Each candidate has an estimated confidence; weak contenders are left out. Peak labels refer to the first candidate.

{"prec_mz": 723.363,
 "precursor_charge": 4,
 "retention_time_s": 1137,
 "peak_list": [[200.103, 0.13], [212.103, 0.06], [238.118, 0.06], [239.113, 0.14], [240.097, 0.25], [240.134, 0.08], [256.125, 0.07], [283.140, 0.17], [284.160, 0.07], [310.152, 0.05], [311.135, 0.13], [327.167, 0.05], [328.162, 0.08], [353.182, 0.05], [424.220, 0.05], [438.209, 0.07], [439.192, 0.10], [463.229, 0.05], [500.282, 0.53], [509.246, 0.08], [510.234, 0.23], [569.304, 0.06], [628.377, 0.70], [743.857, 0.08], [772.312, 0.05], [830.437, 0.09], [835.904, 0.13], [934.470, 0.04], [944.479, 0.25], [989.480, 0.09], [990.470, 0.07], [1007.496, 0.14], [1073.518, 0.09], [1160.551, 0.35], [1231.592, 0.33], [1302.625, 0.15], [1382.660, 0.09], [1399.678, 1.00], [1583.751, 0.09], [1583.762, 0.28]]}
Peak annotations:
- 500.282: y4
- 628.377: y5 +K
- 830.437: y7 +SD
- 944.479: y8 +N
- 1073.518: y9 +E
- 1160.551: y10 +S
- 1231.592: y11 +A
- 1302.625: y12 +A
- 1399.678: y13 +P
- 743.857: y14++ +S
- 1583.762: y15 +P
- 835.904: y16++ +S
- 328.162: b3 +QQA
- 1382.660: y13-NH3
- 239.113: b2-H2O
- 240.097: b2-NH3
- 310.152: b3-H2O
- 311.135: b3-NH3
- 438.209: b4-H2O
- 439.192: b4-NH3
- 509.246: b5-H2O
- 510.234: b5-NH3
- 1007.496: b10-NH3
- 200.103: int. QA
- 212.103: int. NP
- 240.134: int. PAA
- 283.140: int. PAN
- 284.160: int. PVS
- 327.167: int. SPAA
- 353.182: int. PSPA
- 424.220: int. PSPAA
Match: QQAQASKPANPVSPSPAASENSDKPVER [90%]
PTMs: none | Chemical formula: C120H196N38O45 | Calculated monoisotopic mass: 2889.4217 Da | Share of listed intensity explained: 91% | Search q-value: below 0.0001 | Source protein: Dihydrolipoyllysine-residue succinyltransferase component of 2-oxoglutarate dehydrogenase complex (sucB, A0A0B6AH74) | Residues: 176-203 | Order taken from the database: Q1-A3, Q4-V12, S22-D23, P25-R28

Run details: Taxonomy: Priestia megaterium NBRC 15308 = ATCC 14581. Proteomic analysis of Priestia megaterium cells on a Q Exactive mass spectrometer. The sample: strain: NBRC 15308 (ATCC 14581). Digested with trypsin. The data come from Q Exactive.